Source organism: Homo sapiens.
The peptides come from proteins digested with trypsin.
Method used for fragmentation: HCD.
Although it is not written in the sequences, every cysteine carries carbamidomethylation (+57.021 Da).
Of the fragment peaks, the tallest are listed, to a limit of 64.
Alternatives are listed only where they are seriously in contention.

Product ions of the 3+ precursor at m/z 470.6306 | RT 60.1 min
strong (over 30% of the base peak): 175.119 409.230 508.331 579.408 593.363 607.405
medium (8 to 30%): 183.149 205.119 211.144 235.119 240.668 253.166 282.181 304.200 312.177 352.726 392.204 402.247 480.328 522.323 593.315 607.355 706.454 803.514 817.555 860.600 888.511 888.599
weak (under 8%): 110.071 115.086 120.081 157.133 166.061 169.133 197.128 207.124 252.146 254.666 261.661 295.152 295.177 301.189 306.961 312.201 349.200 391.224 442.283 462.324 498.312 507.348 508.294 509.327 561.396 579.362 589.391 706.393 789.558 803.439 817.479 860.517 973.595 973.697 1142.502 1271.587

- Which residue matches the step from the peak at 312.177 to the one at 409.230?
  The distance between the peaks is 97.053, which fits the residue mass of proline (P), 97.053.

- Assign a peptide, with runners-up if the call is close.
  {"[Acetyl]-LRPVVPLALPHR": 0.99}

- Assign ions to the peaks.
  y3+	409.230
y1+	175.119
int. PL-CO	183.149
y3++	205.119
y3-NH3+	392.204
int. PL	211.144
int. PLA	282.181
int. PH	235.119
b6++	352.726
y7++	402.247
b5++	304.200
y2+	312.177
b2+	312.201
b4++	254.666
y2-NH3+	295.152
y4++	261.661
b2-NH3+	295.177
immonium H	110.071
int. PV-CO	169.133
int. PH-CO	207.124
int. PV	197.128

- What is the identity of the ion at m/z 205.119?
  The ion y3++ accounts for m/z 205.119: the last 3 residues (PHR), charge 2+.

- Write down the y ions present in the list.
  y1, y2, y3, y4 and y7.